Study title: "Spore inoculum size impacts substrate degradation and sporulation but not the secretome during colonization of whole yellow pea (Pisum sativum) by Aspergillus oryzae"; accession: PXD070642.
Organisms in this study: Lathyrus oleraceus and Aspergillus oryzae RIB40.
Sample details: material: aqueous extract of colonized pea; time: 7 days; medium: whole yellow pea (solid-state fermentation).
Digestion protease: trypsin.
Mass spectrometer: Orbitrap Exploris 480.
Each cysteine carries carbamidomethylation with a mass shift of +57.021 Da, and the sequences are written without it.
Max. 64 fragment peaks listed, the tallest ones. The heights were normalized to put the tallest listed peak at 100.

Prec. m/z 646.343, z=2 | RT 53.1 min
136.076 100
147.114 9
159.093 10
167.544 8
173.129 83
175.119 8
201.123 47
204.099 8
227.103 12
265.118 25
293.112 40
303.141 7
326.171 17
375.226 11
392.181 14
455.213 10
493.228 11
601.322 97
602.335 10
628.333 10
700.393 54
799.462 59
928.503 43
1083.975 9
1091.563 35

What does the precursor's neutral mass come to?
It comes to 1290.671 Da, via (m/z − 1.00728) × 2.

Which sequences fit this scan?
SLYEVVPEVEK
Probability correct: 0.99

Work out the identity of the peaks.
136.076 = imm(Y) | 147.114 = y1 | 173.129 = a2 | 201.123 = b2 | 227.103 = PE internal | 265.118 = YE-CO internal | 293.112 = YE internal | 326.171 = VPE internal | 375.226 = y3 | 392.181 = YEV internal | 455.213 = PEVE internal | 493.228 = b4 | 601.322 = y5 | 700.393 = y6 | 799.462 = y7 | 928.503 = y8 | 1091.563 = y9

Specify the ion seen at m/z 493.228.
The annotation at m/z 493.228 is b4, which stands for the first 4 residues (SLYE), charge 1+.

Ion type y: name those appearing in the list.
y1, y3, y5, y6, y7, y8 and y9.

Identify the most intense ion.
The identity of the m/z 136.076 peak is imm(Y): the immonium ion of tyrosine.